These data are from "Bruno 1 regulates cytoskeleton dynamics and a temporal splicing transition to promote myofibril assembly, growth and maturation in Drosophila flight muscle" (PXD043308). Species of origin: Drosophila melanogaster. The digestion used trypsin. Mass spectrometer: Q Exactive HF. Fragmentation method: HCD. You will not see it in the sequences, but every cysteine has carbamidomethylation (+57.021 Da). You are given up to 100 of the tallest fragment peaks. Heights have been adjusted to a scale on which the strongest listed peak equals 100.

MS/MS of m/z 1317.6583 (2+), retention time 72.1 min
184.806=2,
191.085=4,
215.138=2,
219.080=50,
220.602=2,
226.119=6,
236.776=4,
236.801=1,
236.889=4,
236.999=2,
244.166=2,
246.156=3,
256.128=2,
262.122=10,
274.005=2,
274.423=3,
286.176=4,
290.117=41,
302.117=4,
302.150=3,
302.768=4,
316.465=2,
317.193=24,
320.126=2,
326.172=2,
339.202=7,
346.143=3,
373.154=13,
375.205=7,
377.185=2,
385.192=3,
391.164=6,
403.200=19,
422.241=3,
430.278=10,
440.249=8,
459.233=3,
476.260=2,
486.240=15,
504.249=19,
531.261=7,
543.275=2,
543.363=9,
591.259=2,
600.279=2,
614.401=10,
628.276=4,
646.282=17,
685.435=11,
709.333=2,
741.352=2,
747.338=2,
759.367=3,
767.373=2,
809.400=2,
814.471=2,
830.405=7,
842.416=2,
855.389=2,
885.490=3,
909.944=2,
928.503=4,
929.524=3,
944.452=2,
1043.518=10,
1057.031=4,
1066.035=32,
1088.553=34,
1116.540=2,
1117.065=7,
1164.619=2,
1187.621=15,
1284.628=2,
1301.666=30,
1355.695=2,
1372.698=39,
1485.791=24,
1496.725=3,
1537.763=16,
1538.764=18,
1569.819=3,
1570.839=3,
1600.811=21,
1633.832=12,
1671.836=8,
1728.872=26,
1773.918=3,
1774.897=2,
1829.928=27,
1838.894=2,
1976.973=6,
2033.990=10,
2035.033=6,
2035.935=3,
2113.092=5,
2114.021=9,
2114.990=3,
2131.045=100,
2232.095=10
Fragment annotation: y(2) = 246.16, y(3) = 317.19, y(4) = 430.28, y(5) = 543.36, y(6) = 614.40, y(7) = 685.44, y(8) = 814.47, y(10) = 1088.55, y(11) = 1187.62, y(12) = 1301.67, y(13) = 1372.70, y(14) = 1485.79, y(15) = 1600.81, y(16) = 1671.84, y(17) = 1728.87, y(18) = 1829.93, y(19) = 1976.97, y(20) = 2033.99, y(21) = 2131.05, y(21)++ = 1066.04, y(22) = 2232.10, b(2) = 219.08, b(3) = 290.12, b(4) = 403.20, b(5) = 504.25, y(12)-NH3 = 1284.63, y(21)-NH3 = 2114.02, y(21)-H2O++ = 1057.03, b(3)-CH4SO = 226.12, b(4)-CH4SO = 339.20, b(4)-H2O = 385.19, b(5)-CH4SO = 440.25, b(5)-H2O = 486.24, a(2) = 191.09, a(3) = 262.12, a(4) = 375.21, int LT = 215.14, int TPG = 256.13, int ALT = 286.18, int PGF = 302.15, int FTGA = 377.19
Match: M[Oxidation]AALTPGFTGADIANVCNEAALIAAR, probability 99%
Elemental formula: C112H184N32O37S2
Calculated mass: 2633.2942 Da
Precursor error: +3.0 ppm
Matched intensity: 74%
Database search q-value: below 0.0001
From protein: AFG3 like matrix AAA peptidase subunit 2, isoform A (Afg3l2, Q8T4G5)
Residues: 527-552
Neutral mass: 2633.302 Da
Residues whose order the peaks leave open: M1-A2, C17-N18, A25-R26